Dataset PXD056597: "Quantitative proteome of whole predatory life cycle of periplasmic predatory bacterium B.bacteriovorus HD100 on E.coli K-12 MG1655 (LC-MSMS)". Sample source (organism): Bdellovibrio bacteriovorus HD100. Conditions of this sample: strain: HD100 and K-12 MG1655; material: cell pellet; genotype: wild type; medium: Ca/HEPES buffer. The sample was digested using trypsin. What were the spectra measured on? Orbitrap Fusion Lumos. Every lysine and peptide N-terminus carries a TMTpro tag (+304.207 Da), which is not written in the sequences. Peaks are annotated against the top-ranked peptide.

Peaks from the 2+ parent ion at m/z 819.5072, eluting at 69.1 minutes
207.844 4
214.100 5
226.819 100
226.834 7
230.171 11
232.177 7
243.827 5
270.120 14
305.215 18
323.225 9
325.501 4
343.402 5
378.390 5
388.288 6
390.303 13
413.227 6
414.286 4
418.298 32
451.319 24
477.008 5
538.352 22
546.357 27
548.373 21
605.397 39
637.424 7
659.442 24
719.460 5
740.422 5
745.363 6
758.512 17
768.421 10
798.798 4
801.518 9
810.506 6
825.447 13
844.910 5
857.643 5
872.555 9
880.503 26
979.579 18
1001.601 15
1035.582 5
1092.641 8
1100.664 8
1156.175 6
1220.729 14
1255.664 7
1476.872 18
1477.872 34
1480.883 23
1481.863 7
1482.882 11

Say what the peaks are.
ion	m/z
tag ion	305.215
a1	390.303
b1	418.298
y1	451.319
y2	538.352
b2	546.357
y3	637.424
b3	659.442
b4	758.512
p-H2O++	810.506
b5	872.555
y5	880.503
y6	979.579
b6	1001.601
y7	1092.641
b7	1100.664
y8	1220.729

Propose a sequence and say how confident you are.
{"IQLVNEVSK": "99%"}

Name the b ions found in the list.
b1, b2, b3, b4, b5, b6 and b7.

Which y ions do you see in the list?
y1, y2, y3, y5, y6, y7 and y8.